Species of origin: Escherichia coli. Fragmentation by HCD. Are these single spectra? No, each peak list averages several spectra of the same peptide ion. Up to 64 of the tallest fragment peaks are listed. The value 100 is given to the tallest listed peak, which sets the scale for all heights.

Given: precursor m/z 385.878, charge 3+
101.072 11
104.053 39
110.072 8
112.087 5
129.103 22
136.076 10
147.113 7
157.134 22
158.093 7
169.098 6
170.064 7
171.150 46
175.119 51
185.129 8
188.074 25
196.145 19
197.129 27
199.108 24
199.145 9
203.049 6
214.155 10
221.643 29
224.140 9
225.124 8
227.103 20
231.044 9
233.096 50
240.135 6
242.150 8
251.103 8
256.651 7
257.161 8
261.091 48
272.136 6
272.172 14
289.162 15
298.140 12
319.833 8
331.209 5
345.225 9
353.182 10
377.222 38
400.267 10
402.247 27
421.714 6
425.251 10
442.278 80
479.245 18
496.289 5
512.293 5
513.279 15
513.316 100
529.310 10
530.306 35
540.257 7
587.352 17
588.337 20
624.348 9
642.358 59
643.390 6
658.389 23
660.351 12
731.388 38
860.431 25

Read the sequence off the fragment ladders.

Taking the precursor at m/z 385.878 with its charge of 3+, we get a neutral mass of 1154.612 Da.

y series (read from the C-terminus; start 19.018, water plus a proton):
y1 175.119: +156.101 = R
y2 272.172: +97.053 = P
y3 400.267: +128.095 = K
y4 529.310: +129.043 = E
y5 660.351: +131.041 = M
y6 731.388: +71.037 = A
y7 860.431: +129.043 = E
Step from the final y ion to the whole peptide (MH+): 295.19 = residues left unassigned

Together the steps give <gap 295.19>EAMEKPR, with each open stretch written as its mass.

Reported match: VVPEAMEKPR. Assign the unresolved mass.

The gap of 295.19 is VVP, calculated 295.190.
The whole peptide comes to 1154.612 Da, against 1154.612 measured.

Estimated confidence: confident, 99%
Ions assigned:
- y1, 175.119
- a2, 171.150
- imm(M), 104.053
- y6, 731.388
- y7, 860.431
- y8^2, 479.245
- y2, 272.172
- y5, 660.351
- int(PEA), 298.140
- y4, 529.310
- y3, 400.267
- b2, 199.145
- y8^3, 319.833
- y1-17, 158.093
- y7-18^2, 421.714
- imm(R-17), 112.087